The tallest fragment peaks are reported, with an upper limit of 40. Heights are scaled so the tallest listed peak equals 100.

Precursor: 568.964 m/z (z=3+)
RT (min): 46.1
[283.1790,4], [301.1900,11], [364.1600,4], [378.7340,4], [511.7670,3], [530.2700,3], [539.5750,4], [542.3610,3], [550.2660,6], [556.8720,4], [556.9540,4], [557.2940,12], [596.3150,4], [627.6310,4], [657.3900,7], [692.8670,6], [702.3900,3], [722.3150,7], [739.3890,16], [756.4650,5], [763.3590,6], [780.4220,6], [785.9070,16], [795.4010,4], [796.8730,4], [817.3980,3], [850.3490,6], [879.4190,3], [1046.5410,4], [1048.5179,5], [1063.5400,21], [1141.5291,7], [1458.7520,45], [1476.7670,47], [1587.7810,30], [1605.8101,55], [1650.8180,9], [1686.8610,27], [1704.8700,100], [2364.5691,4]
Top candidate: VEGDLKGPEVDIKGPK with an aluminium ion in place of three protons (+23.958 Da); the site is not settled
Confidence: 0.45
Alternatives: VEGDLKGPEVDLKGPK with an aluminium ion in place of three protons (+23.958 Da); the site is not settled, probability 0.45
Observed mass: 1703.870 Da
Fragment ions for the leading candidate:
y3-H2O	283.18
y3	301.19
y7++	378.73
y5	542.36
y11++	596.32
y6	657.39
y7	756.47
y10	1063.54
y14-H2O	1458.75
y14	1476.77
y15-H2O	1587.78
y15	1605.81
parent	1704.87

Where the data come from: Material from Homo sapiens was analysed. Sample details: material: esophageal biopsy. Enzymatic digestion was performed using trypsin. MS/MS acquired on timsTOF Pro 2.